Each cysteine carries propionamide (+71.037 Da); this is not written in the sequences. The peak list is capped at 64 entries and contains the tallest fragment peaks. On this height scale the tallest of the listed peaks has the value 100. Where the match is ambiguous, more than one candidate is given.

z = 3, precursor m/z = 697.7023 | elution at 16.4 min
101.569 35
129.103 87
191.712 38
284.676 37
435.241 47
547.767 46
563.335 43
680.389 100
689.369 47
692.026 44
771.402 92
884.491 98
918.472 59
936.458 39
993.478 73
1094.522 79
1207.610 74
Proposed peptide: KQAETGGVILTGSGNDKPYR
Probability: 90%
Other contenders: nothing close
PTMs: none
Chemical formula: C89H147N27O31
Calculated mass: 2090.0756 Da
Precursor mass error: +4.5 ppm
Explained intensity: 61%
Bond coverage: 7 of 19
Observed mass: 2090.085 Da
Residues whose order the peaks leave open: K1-V8, S13-D16, P18-R20
Peak assignments: y3 = 435.241 | y4 = 563.335 | y8 = 936.458 | y9 = 993.478 | y10 = 1094.522 | y10^2+ = 547.767 | y11 = 1207.610 | b8 = 771.402 | b9 = 884.491 | prec-17^3+ = 692.026

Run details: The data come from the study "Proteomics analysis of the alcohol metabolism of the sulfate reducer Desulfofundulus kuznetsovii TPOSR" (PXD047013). Sample: Desulfofundulus sp. TPOSR. Proteolytic enzyme: trypsin. The peptide ions were fragmented by HCD; the mass spectrometer was Orbitrap Exploris 480.